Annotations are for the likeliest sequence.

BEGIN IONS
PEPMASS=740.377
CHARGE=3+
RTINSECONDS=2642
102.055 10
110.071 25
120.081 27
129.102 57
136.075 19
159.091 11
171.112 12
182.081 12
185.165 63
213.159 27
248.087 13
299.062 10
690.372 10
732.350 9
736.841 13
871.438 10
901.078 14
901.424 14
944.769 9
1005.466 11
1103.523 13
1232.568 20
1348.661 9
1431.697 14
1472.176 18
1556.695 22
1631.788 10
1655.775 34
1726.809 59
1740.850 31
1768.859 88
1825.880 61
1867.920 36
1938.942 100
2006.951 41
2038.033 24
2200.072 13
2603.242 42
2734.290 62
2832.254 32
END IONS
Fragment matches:
mz,ion
182.081,y1 +Y
871.438,y7
2006.951,y17
213.159,b2 +IV
1348.661,b12
1631.788,b14 +PW
1768.859,b15 +H
1867.920,b16 +V
1938.942,b17 +A
2038.033,b18 +V
185.165,a2
1740.850,a15
171.112,internal VA
690.372,internal PWHVAV
102.055,immonium E
110.071,immonium H
120.081,immonium F
136.075,immonium Y
159.091,immonium W
Suggested sequence: IVGGFKC[Carbamidomethyl]EKNSQPWHVAVY (very likely)
PTMs: carbamidomethylation on C7; Calculated monoisotopic mass: 2218.0993 Da; Backbone bonds with an ion: 7 of 18; Stretches of unproven order: I1-V2, G3-Q12, P13-W14

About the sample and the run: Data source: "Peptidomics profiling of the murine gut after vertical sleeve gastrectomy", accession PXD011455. The sample under study is from Mus musculus. Experimental condition: extract: 80% acetonitrile supernatant, HLB solid phase extraction, reduced and alkylated peptides. Which protease was used? None; the peptides were measured undigested. Instrument of acquisition: Q Exactive.